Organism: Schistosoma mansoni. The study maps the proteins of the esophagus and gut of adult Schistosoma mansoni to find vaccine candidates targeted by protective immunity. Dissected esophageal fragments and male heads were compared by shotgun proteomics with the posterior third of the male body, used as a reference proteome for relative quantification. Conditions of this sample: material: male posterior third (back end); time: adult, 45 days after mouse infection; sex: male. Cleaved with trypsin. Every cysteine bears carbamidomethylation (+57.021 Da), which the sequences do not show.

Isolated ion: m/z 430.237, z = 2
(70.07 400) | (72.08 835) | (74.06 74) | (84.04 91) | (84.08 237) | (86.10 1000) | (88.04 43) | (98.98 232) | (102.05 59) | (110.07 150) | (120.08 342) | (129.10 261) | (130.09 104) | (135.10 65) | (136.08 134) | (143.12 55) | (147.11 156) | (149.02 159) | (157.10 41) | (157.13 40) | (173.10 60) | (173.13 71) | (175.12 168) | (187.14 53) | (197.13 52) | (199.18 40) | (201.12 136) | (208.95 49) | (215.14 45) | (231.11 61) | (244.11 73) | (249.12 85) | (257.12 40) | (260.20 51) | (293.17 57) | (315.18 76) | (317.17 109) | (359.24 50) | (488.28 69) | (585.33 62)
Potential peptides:
  VGWEQLK	0.90
Mods: none | Molecular formula: C40H62N10O11 | Monoisotopic mass: 858.4600 Da | Share of listed intensity explained: 51% | Precursor neutral mass: 858.459 Da | Stretches of unproven order: V1-G2, W3-Q5
Interpreted peaks:
(70.07 400) "n/a" | (72.08 835) "immonium V" | (74.06 74) "n/a" | (84.04 91) "immonium E-H2O" | (84.08 237) "immonium K-NH3" | (86.10 1000) "immonium L/I" | (88.04 43) "n/a" | (98.98 232) "n/a" | (102.05 59) "immonium E" | (110.07 150) "n/a" | (120.08 342) "n/a" | (129.10 261) "a2" | (130.09 104) "y1-NH3" | (135.10 65) "n/a" | (136.08 134) "n/a" | (143.12 55) "n/a" | (147.11 156) "y1" | (149.02 159) "n/a" | (157.10 41) "b2" | (157.13 40) "n/a" | (173.10 60) "n/a" | (173.13 71) "n/a" | (175.12 168) "n/a" | (187.14 53) "n/a" | (197.13 52) "n/a" | (199.18 40) "n/a" | (201.12 136) "n/a" | (208.95 49) "n/a" | (215.14 45) "n/a" | (231.11 61) "n/a" | (244.11 73) "int GW" | (249.12 85) "n/a" | (257.12 40) "n/a" | (260.20 51) "y2" | (293.17 57) "n/a" | (315.18 76) "a3" | (317.17 109) "n/a" | (359.24 50) "n/a" | (488.28 69) "n/a" | (585.33 62) "n/a"